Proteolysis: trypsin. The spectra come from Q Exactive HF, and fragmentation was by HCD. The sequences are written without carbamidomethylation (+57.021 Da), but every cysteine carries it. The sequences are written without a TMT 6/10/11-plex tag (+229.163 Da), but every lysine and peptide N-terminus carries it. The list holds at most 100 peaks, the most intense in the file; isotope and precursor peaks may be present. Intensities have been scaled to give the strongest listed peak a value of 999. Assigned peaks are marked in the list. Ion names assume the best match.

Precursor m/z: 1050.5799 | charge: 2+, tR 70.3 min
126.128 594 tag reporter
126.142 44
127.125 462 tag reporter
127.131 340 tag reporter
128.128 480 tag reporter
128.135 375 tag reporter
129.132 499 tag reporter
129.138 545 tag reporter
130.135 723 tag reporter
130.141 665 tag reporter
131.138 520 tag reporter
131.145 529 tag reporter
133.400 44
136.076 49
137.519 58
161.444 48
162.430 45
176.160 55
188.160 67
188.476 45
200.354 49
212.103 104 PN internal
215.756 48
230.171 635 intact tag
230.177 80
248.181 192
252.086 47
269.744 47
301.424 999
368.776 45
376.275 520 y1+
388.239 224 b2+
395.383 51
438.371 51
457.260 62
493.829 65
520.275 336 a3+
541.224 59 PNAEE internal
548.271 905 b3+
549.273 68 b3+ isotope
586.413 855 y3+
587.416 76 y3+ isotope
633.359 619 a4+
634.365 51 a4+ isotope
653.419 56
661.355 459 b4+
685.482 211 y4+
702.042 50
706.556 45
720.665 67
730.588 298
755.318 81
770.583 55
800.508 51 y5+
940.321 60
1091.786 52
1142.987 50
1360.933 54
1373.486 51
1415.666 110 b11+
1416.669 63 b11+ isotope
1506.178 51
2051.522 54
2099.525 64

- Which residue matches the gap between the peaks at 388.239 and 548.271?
  Gap 160.032: cysteine (C) with carbamidomethylation, residue mass 160.031.

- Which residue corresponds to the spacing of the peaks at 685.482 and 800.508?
  Here the gap is 115.026, a match for aspartate (D) with its residue mass of 115.027.

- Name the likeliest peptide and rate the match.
  GTCIPNAEEVDVPIK [confident]

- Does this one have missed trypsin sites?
  No missed cleavages.